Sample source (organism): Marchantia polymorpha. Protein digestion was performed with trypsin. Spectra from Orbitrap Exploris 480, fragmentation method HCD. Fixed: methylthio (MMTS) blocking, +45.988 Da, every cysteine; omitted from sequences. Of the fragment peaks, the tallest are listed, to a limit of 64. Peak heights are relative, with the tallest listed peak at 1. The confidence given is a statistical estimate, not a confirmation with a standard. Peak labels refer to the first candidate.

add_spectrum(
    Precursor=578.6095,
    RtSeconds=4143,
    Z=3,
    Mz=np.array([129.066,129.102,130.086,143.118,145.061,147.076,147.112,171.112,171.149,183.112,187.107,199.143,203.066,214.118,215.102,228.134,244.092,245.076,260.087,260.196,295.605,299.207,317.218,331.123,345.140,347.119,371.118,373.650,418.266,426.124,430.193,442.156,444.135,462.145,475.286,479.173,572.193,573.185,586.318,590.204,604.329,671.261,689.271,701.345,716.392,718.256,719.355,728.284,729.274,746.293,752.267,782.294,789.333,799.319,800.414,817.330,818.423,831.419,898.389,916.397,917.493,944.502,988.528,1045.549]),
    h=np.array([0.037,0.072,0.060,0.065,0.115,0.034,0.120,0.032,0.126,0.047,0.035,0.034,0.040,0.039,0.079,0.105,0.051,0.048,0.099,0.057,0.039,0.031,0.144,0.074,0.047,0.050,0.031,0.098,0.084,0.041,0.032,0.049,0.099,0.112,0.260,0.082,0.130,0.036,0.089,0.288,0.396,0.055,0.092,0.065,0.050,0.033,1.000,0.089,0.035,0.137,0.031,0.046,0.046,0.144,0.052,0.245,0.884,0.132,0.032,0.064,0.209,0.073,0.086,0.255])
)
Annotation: {"int. GA": 129.066, "y1-H2O": 129.102, "y1-NH3": 130.086, "int. AV-CO": 143.118, "b2": 145.061, "y1": 147.112, "int. AV": 171.112, "int. VV-CO": 171.149, "int. VD-CO": 187.107, "int. VV": 199.143, "int. DS": 203.066, "int. VD": 215.102, "int. QV": 228.134, "int. DQ": 244.092, "int. DE": 245.076, "b3": 260.087, "y2": 260.196, "y3-H2O": 299.207, "y3": 317.218, "int. SDQ": 331.123, "int. EGTG": 345.140, "b4": 347.119, "y4": 418.266, "int. SDQV": 430.193, "b5-H2O": 444.135, "b5": 462.145, "y5": 475.286, "b6-H2O": 572.193, "y6-H2O": 586.318, "b6": 590.204, "y6": 604.329, "b7-H2O": 671.261, "b7": 689.271, "y7-H2O": 701.345, "y7": 719.355, "b8-H2O": 728.284, "b8-NH3": 729.274, "b8": 746.293, "a9": 789.333, "b9-H2O": 799.319, "y8-H2O": 800.414, "b9": 817.330, "y8": 818.423, "b10-H2O": 898.389, "b10": 916.397, "y9": 917.493, "y10": 988.528, "y11": 1045.549}
Potential peptides: {"SGDSDQVGAVVDEGTGLK": "99%"}
Calculated mass: 1732.8115 Da
Error: -2.8 ppm
Intensity explained: 88%
Cleavages seen: 16 of 17
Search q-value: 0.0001
Protein's organism: Marchantia polymorpha
Precursor neutral mass: 1732.807 Da
Order taken from the database: S1-G2